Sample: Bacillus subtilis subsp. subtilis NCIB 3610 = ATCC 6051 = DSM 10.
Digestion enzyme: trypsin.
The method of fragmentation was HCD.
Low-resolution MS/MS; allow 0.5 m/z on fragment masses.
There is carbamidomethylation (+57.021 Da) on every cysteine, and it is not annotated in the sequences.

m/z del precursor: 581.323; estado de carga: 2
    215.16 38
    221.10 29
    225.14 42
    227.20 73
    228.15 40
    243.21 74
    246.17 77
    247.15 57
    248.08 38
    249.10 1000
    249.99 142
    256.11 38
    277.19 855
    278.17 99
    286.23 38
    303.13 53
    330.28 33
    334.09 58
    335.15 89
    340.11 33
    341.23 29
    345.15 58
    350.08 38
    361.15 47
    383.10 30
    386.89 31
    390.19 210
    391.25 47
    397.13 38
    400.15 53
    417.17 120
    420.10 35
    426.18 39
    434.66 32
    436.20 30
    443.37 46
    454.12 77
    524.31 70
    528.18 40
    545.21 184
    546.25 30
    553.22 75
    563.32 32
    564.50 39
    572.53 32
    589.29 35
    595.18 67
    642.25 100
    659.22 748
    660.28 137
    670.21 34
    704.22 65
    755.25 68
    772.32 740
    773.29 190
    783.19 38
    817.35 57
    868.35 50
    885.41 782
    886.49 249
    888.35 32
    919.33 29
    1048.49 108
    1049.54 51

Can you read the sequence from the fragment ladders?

Precursor m/z 581.323, charge 2+, neutral mass 1160.631 Da.

y ladder, read from the C-terminal end, beginning with water plus a proton (19.018):
y2 303.13: +284.11 = possibly F + H, or H + M(+15.99), or K/Q + R (order not shown)
y3 417.17: +114.04 = N
y4 545.21: +128.04 = K/Q
y5 659.22: +114.01 = N
y6 772.32: +113.10 = L/I
y7 885.41: +113.09 = L/I
y8 1048.49: +163.08 = Y
Step from the final y ion to the whole peptide (MH+): 113.15 = L/I

b-ion series, N-terminus onward, starting at 1.007 (a proton):
b2 277.19: +276.18 = possibly E + F, or E + M(+15.99), or L/I + Y (order not shown)
b3 390.19: +113.00 = L/I

So far the sequence reads LYLLN(K/Q)N<gap 284.11>, with masses in place of the unread parts. I and L are not distinguished.

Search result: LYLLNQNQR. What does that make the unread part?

284.11: QR, 284.160 by calculation
Calculated mass 1160.630 Da; observed 1160.631 Da.

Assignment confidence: 99%
Annotated peaks: 249.10 (a2), 277.19 (b2), 303.13 (y2), 390.19 (b3), 391.25 (b3 iso1), 400.15 (y3-NH3), 417.17 (y3), 528.18 (y4-NH3), 545.21 (y4), 546.25 (y4 iso1), 589.29 (a5), 642.25 (y5-NH3), 659.22 (y5), 660.28 (y5 iso1), 772.32 (y6), 773.29 (y6 iso1), 885.41 (y7), 886.49 (y7 iso1), 1048.49 (y8), 1049.54 (y8 iso1)